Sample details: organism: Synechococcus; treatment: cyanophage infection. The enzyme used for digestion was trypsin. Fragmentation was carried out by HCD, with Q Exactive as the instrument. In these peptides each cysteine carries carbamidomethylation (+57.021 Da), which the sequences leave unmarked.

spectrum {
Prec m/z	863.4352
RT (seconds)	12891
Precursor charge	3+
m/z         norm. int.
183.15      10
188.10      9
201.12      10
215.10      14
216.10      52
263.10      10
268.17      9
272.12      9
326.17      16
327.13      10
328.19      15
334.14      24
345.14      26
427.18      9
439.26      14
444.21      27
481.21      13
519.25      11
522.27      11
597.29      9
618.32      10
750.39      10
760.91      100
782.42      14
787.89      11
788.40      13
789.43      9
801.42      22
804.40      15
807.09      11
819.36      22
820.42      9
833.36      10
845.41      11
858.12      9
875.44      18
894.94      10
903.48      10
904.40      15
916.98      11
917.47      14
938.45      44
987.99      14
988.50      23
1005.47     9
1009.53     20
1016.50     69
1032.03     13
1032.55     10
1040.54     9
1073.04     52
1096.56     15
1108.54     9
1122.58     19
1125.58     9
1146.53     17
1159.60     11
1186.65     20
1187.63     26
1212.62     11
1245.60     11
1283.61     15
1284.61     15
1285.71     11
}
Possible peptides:
1. NTEVLGVSVDSQFSHLAWIQTSR[Methyl], probability 0.30
2. anything else, probability 0.70
Measured neutral mass: 2587.284 Da
Peak labels: 188.10 a2, 216.10 b2, 327.13 b3-H2O, 345.14 b3, 427.18 b4-NH3, 444.21 b4, 597.29 b6-NH3, 787.89 y13²⁺, 845.41 y14²⁺, 894.94 y15²⁺, 938.45 y16²⁺, 987.99 y17²⁺, 1016.50 y18²⁺, 1073.04 y19²⁺, 1122.58 y20²⁺, 1125.58 y9, 1212.62 y10